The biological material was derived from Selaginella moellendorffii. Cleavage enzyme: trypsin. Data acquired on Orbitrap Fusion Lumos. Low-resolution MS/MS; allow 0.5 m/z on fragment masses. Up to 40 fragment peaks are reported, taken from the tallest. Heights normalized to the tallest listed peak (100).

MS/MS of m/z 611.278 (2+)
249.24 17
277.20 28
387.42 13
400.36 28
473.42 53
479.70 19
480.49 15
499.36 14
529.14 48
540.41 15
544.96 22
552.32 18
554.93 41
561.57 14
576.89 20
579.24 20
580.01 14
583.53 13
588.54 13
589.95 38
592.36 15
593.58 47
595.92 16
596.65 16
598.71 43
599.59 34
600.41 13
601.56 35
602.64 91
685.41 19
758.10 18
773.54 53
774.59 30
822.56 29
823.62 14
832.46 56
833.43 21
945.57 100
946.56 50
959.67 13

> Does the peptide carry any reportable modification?
Yes, the peptide has oxidation on M4.

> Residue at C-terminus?
D, that is, aspartate.

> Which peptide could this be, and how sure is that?
IYLM[+15.9949]DAVHED (confidence 0.99)

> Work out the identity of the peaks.
945.57 → y8
602.64 → p-H2O 2+
832.46 → y7
473.42 → y8 2+
946.56 → y8 iso1
554.93 → y9 2+
822.56 → b7
277.20 → b2
400.36 → y3
544.96 → b9 2+
833.43 → y7 iso1
685.41 → y6
249.24 → a2
499.36 → y4
823.62 → b7 iso1
959.67 → b8

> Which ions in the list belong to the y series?
y3, y4, y6, y7, y8 and y9.